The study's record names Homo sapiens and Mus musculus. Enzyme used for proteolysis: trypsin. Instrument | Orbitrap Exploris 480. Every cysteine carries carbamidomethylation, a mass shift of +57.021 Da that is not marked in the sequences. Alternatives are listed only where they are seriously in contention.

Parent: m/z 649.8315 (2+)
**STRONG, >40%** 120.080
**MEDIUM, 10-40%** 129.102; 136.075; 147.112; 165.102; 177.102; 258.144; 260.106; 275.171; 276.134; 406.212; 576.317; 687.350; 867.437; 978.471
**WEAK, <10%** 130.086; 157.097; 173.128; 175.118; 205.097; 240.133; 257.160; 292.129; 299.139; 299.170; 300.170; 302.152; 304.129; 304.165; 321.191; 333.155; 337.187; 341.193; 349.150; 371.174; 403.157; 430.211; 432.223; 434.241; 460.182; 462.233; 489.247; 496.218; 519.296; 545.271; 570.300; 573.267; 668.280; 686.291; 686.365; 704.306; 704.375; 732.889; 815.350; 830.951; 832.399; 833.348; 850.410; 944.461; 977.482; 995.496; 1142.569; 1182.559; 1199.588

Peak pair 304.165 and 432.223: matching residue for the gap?
Spacing 128.058 -> glutamine (Q), residue mass 128.059.

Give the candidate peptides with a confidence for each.
- VGFQYQGIMQK 99%

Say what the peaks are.
ion	m/z
imm. F	120.080
a2	129.102
y1-NH3	130.086
imm. Y	136.075
y1	147.112
b2	157.097
int. GF-CO	177.102
int. GF	205.097
y2-H2O	257.160
y2-NH3	258.144
int. MQ	260.106
y2	275.171
int. FQ	276.134
int. QY	292.129
int. QGI	299.170
int. GIM	302.152
b3	304.165
int. GFQ	333.155
int. YQG	349.150
y3	406.212
int. QGIM	430.211
b4	432.223
int. YQGI	462.233
int. GFQY	496.218
y4	519.296
y5	576.317
y6-NH3	687.350
y6	704.375
y7-NH3	850.410
y7	867.437
y8-NH3	978.471
y8	995.496
y9	1142.569
y10-NH3	1182.559
y10	1199.588

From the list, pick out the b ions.
b2, b3 and b4.